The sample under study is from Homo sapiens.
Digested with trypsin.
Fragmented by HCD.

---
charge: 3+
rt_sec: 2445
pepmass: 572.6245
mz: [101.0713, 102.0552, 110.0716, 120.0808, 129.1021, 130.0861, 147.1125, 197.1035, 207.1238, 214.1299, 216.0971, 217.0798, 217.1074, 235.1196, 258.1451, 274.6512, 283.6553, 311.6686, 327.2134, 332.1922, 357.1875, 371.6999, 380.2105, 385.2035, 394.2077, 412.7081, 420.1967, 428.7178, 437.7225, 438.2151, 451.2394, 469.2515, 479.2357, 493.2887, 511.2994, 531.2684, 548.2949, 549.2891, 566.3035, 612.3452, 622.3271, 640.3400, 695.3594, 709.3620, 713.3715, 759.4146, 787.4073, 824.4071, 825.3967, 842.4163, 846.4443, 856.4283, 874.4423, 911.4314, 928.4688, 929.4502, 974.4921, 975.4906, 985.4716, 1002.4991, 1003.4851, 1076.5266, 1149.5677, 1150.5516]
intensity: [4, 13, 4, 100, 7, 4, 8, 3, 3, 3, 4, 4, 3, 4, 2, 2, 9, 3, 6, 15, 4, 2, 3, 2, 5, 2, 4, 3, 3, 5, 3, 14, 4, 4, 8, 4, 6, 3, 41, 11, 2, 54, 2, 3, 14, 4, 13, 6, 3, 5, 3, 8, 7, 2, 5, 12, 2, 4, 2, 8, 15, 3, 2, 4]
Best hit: GRLPSEFSQ(+0.98)FPHGQK
Probability: 95%
Modified residues: deamidation on Q9; Chemical formula: C77H114N22O23; Explained intensity: 86%; Bonds covered: 11 of 14; Protein match: Semenogelin-1 (SEMG1, P04279); Location: 30-44; Precursor neutral mass: 1714.852 Da; Order taken from the database: G1-R2, P4-S5, G13-Q14
Fragment annotation: 101.0713 -> Imm-Q, 102.0552 -> Imm-E, 110.0716 -> Imm-H, 120.0808 -> Imm-F, 129.1021 -> y1-H2O, 130.0861 -> y1-NH3, 147.1125 -> y1, 197.1035 -> b2-NH3, 207.1238 -> internal PH-CO, 214.1299 -> b2, 217.0798 -> internal SE, 235.1196 -> internal PH, 258.1451 -> y2-NH3, 283.6553 -> y5++, 311.6686 -> b6-H2O++, 327.2134 -> b3, 332.1922 -> y3, 357.1875 -> y6++, 385.2035 -> b7-H2O++, 394.2077 -> b7++, 420.1967 -> internal PHGQ, 428.7178 -> b8-H2O++, 437.7225 -> b8++, 451.2394 -> y4-H2O, 469.2515 -> y4, 493.2887 -> b5-H2O, 511.2994 -> b5, 566.3035 -> y5, 612.3452 -> a6, 622.3271 -> b6-H2O, 640.3400 -> b6, 713.3715 -> y6, 759.4146 -> a7, 787.4073 -> b7, 842.4163 -> y7, 846.4443 -> a8, 856.4283 -> b8-H2O, 874.4423 -> b8, 911.4314 -> y8-H2O, 929.4502 -> y8, 975.4906 -> a9, 985.4716 -> b9-H2O, 1003.4851 -> b9, 1150.5516 -> b10